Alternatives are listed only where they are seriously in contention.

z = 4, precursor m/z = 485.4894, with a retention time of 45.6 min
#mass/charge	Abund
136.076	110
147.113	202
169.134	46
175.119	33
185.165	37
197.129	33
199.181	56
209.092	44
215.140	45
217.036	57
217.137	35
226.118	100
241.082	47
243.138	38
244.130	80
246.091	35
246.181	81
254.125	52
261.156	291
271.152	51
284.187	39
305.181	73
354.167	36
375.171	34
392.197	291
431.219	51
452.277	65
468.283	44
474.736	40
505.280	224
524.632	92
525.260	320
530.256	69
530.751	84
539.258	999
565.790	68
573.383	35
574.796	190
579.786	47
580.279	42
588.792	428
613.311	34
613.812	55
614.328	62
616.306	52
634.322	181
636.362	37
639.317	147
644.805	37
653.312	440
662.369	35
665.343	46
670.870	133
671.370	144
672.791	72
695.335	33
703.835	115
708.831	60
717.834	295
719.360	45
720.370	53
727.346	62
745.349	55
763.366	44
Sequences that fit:
1) NRFEGTRSEVEELMNK [very strong, 99%]
Elemental formula: C80H131N25O29S
Calculated mass: 1937.9265 Da
Bond coverage: 10 of 15
Order not fixed by the main ion series: N1-R2, F3-R7
Peak identities: b9++ = 539.258 | b11++ = 653.312 | b10++ = 588.792 | b12++ = 717.834 | y3+ = 392.197 | y2+ = 261.156 | y4+ = 505.280 | y1+ = 147.113 | y5+ = 634.322 | y2-NH3+ = 244.130 | b9-H2O++ = 530.256 | b12-H2O++ = 708.831 | y6-H2O+ = 745.349 | b2-NH3+ = 254.125 | b2+ = 271.152 | b7++ = 431.219 | b10-H2O++ = 579.786 | y6+ = 763.366 | b10-NH3++ = 580.279 | b8++ = 474.736 | b11-NH3++ = 644.805 | int. MN = 246.091 | y3-NH3+ = 375.171

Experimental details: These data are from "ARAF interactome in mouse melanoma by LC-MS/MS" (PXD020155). Sample from Mus musculus. Digested with trypsin. Mass spectrometer Q Exactive HF-X, fragmentation HCD.